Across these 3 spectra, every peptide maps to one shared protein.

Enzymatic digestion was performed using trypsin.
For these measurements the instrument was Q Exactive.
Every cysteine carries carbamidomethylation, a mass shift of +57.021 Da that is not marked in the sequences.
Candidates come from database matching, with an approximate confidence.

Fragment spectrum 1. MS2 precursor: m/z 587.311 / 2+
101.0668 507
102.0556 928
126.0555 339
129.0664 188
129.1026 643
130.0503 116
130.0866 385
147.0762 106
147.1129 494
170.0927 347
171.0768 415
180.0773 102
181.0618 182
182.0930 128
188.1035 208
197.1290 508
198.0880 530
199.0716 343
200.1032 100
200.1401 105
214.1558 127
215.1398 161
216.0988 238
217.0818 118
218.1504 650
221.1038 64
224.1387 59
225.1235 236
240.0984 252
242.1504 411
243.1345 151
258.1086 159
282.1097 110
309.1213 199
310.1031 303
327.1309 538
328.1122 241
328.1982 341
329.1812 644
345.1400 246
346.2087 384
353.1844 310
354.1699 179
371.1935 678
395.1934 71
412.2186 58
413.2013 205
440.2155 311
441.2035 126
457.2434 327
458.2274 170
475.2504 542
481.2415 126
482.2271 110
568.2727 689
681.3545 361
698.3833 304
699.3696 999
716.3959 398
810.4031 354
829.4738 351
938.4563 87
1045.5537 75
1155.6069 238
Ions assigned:
147.1129: y1
218.1504: y2
346.2087: y3
475.2504: y4
716.3959: y6
829.4738: y7
1045.5537: y9
216.0988: b2
345.1400: b3
458.2274: b4
699.3696: b6
129.1026: y1-H2O
130.0866: y1-NH3
200.1401: y2-H2O
328.1982: y3-H2O
329.1812: y3-NH3
457.2434: y4-H2O
698.3833: y6-H2O
198.0880: b2-H2O
199.0716: b2-NH3
327.1309: b3-H2O
328.1122: b3-NH3
440.2155: b4-H2O
441.2035: b4-NH3
568.2727: b5-H2O
681.3545: b6-H2O
810.4031: b7-H2O
938.4563: b8-H2O
188.1035: a2
200.1032: internal QA
214.1558: internal IQ-CO
215.1398: internal EI-CO
217.0818: internal SE
225.1235: internal EI-H2O
240.0984: internal EQ-H2O
242.1504: internal IQ
243.1345: internal EI
258.1086: internal EQ
353.1844: internal EIQ-H2O
371.1935: internal EIQ
102.0556: Imm-E
Leading candidate: QSEIQLEQAK
Confidence: 99%

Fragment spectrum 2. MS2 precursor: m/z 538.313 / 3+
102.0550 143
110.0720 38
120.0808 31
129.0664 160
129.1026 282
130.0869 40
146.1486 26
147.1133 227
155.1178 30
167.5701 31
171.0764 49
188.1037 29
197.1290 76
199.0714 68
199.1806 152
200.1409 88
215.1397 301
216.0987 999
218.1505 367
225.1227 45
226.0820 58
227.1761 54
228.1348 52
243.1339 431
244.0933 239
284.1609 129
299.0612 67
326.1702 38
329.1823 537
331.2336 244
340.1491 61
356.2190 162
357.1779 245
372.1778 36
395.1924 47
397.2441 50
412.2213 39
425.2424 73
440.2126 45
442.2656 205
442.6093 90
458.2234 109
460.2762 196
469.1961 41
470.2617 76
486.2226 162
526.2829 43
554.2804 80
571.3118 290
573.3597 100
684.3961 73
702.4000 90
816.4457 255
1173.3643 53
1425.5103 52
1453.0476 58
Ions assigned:
147.1133: y1
218.1505: y2
331.2336: y3
460.2762: y4
573.3597: y5
702.4000: y6
816.4457: y7
216.0987: b2
329.1823: b3
442.2656: b4
571.3118: b5
684.3961: b6
129.1026: y1-H2O
130.0869: y1-NH3
200.1409: y2-H2O
199.0714: b2-NH3
425.2424: b4-NH3
554.2804: b5-NH3
188.1037: a2
199.1806: internal II-CO
215.1397: internal IE-CO
225.1227: internal IE-H2O
226.0820: internal NE-H2O
227.1761: internal II
228.1348: internal NI
243.1339: internal IE
244.0933: internal NE
356.2190: internal IIE
357.1779: internal LNE
372.1778: internal EIE
470.2617: internal NIIE
486.2226: internal NEIE
102.0550: Imm-E
Leading candidate: TNIIEILNEIEIAK
Confidence: 99%

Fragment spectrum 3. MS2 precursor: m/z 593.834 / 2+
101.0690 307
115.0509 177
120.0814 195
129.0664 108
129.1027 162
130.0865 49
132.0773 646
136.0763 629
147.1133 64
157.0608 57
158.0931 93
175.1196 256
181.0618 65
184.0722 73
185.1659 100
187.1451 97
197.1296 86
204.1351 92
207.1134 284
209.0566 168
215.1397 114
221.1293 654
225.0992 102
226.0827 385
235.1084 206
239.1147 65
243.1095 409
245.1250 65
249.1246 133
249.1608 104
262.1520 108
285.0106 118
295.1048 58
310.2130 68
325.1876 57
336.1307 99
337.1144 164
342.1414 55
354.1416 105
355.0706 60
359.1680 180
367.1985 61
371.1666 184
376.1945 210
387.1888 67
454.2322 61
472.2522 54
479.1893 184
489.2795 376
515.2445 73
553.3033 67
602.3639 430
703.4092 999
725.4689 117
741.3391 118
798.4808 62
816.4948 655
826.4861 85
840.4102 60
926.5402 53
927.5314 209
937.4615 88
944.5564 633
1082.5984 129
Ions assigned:
175.1196: y1
262.1520: y2
376.1945: y3
489.2795: y4
602.3639: y5
703.4092: y6
816.4948: y7
944.5564: y8
243.1095: b2
371.1666: b3
158.0931: y1-NH3
245.1250: y2-NH3
359.1680: y3-NH3
472.2522: y4-NH3
798.4808: y7-H2O
926.5402: y8-H2O
927.5314: y8-NH3
225.0992: b2-H2O
226.0827: b2-NH3
354.1416: b3-NH3
187.1451: internal LT-CO
197.1296: internal LT-H2O
215.1397: internal LT
Leading candidate: NQQLTLINSR
Confidence: 99%
Probable co-eluting peptide: AYLVGETSYGK/2 at m/z 594.30, with y1 147.1133, y2 204.1351, b2 235.1084, y3 367.1985, y4 454.2322, y7 741.3391, y8 840.4102

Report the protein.
TolC family type I secretion outer membrane protein (HMPREF9195_01092, A0AA87TF24, Treponema medium).

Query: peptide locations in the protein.
QSEIQLEQAK (48-57), TNIIEILNEIEIAK (353-366), NQQLTLINSR (416-425).

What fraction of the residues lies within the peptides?
34 of 434 residues (8%).